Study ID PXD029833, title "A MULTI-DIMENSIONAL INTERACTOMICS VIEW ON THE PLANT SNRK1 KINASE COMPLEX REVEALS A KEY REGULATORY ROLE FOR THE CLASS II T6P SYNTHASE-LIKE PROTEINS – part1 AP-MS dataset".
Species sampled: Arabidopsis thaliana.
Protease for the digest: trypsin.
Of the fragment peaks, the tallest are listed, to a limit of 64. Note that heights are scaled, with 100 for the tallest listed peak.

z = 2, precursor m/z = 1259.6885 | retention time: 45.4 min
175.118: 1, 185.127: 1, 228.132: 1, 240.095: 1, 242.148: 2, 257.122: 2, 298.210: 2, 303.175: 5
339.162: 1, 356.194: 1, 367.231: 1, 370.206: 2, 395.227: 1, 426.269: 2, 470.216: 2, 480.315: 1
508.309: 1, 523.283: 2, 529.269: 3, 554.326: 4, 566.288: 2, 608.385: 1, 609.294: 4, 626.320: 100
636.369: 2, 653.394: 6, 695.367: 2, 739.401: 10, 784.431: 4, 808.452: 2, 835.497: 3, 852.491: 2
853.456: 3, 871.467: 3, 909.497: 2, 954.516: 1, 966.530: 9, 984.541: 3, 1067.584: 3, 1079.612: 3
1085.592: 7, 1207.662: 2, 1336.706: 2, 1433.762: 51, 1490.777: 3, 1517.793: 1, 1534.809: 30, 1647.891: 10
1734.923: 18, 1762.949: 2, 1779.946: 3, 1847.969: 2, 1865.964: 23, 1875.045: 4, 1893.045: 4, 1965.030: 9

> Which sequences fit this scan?
ALLQQVMSLTPEQINLLPPEQR (0.99)

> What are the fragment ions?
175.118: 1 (y1), 185.127: 1 (b2), 228.132: 1 (internal QV), 240.095: 1 (?), 242.148: 2 (internal LQ), 257.122: 2 (internal QQ), 298.210: 2 (b3), 303.175: 5 (y2)
339.162: 1 (?), 356.194: 1 (?), 367.231: 1 (?), 370.206: 2 (internal LQQ), 395.227: 1 (?), 426.269: 2 (b4), 470.216: 2 (?), 480.315: 1 (?)
508.309: 1 (?), 523.283: 2 (?), 529.269: 3 (y4), 554.326: 4 (b5), 566.288: 2 (?), 608.385: 1 (?), 609.294: 4 (y5-NH3), 626.320: 100 (y5)
636.369: 2 (b6-NH3), 653.394: 6 (b6), 695.367: 2 (internal PEQINL), 739.401: 10 (y6), 784.431: 4 (b7), 808.452: 2 (?), 835.497: 3 (?), 852.491: 2 (y7)
853.456: 3 (b8-H2O), 871.467: 3 (b8), 909.497: 2 (?), 954.516: 1 (?), 966.530: 9 (y8), 984.541: 3 (b9), 1067.584: 3 (b10-H2O), 1079.612: 3 (y9)
1085.592: 7 (b10), 1207.662: 2 (y10), 1336.706: 2 (y11), 1433.762: 51 (y12), 1490.777: 3 (?), 1517.793: 1 (y13-NH3), 1534.809: 30 (y13), 1647.891: 10 (y14)
1734.923: 18 (y15), 1762.949: 2 (?), 1779.946: 3 (b16), 1847.969: 2 (y16-H2O), 1865.964: 23 (y16), 1875.045: 4 (?), 1893.045: 4 (b17), 1965.030: 9 (y17)